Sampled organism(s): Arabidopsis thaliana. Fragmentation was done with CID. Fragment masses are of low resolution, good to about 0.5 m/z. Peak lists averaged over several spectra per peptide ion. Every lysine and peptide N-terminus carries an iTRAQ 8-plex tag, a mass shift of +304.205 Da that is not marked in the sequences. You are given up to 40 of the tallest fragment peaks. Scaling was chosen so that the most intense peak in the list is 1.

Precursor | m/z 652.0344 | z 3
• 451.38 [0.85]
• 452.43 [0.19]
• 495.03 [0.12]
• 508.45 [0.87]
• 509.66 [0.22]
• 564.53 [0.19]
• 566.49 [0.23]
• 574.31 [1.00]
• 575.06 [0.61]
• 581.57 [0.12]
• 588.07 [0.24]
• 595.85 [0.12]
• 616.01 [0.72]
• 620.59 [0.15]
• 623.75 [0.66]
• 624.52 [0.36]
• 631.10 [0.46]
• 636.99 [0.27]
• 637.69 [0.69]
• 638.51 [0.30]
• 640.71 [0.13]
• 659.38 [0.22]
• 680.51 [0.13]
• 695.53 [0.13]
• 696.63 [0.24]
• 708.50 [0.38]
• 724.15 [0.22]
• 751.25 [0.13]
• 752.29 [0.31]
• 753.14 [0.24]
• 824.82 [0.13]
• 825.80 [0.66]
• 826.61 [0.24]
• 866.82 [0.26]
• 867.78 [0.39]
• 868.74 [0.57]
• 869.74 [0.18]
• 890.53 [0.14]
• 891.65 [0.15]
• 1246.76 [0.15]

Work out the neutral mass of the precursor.
Result 1953.081 Da; calc: (m/z − 1.00728) × 3.

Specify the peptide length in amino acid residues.
13 amino acid residues.

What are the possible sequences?
AIMQAAQEVAEGK
Confidence: 99%
Competing matches: nothing close

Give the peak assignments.
y_1 at 451.38, y_1 isotope at 452.43, y_2 at 508.45, b_8^2+ at 574.31, b_3 at 620.59, b_9^2+ at 623.75, y_4 at 708.50, b_11^2+ at 724.15, b_12^2+ at 752.29, b_6 at 890.53, b_9 at 1246.76

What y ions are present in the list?
y1, y2 and y4.

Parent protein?
Fumarate hydratase 1, mitochondrial (FUM1, P93033), residues 101 to 113.

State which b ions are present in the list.
b3, b6, b8, b9, b11 and b12.